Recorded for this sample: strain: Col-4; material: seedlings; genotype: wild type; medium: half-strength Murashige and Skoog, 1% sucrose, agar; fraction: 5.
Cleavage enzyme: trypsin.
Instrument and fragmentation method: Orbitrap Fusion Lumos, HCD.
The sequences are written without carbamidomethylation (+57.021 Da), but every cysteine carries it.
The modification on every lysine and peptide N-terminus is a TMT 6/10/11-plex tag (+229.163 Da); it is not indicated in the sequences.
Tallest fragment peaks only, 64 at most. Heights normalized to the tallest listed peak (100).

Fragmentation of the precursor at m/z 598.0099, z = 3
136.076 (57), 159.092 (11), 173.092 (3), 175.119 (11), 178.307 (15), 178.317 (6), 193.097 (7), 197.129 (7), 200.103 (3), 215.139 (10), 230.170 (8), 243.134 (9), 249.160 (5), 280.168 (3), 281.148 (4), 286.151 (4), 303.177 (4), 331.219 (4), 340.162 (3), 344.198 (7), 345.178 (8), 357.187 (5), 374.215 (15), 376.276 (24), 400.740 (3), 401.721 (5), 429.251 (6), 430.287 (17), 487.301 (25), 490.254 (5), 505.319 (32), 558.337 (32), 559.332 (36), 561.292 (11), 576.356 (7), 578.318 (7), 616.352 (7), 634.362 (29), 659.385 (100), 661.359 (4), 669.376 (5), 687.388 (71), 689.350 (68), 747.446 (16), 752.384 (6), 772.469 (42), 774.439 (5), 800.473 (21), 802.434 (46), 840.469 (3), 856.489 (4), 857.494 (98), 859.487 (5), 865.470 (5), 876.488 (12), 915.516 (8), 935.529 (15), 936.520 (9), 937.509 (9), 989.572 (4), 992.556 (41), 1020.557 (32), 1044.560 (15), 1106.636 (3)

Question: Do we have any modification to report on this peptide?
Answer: No, nothing to report.

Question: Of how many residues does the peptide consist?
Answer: 14 amino acid residues.

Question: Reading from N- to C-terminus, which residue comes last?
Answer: Residue: arginine (R).

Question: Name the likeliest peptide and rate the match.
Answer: TVEQLGYITALAQR
Certainty: firm
Competing matches: none close

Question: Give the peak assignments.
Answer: imm Y (136.076), internal-TA (173.092), y1 (175.119), internal-IT-H2O (197.129), internal-AQ (200.103), internal-IT (215.139), intact tag (230.170), y2-NH3 (286.151), y2 (303.177), b1 (331.219), y3-NH3 (357.187), y3 (374.215), b2 (430.287), y4 (487.301), y5 (558.337), b3 (559.332), y6 (659.385), b4-H2O (669.376), b4 (687.388), y7 (772.469), b5 (800.473), b6-NH3 (840.469), b6 (857.494), y8 (935.529), y9 (992.556), b7 (1020.557)
Looks chimeric with: MEAQILELEEK/3 at m/z 597.67, with y1 (376.276), b2 (490.254), y2 (505.319), b3 (561.292), y3 (634.362), b4 (689.350), y4 (747.446), b5 (802.434), y5 (876.488), b6 (915.516), y6 (989.572), b7 (1044.560)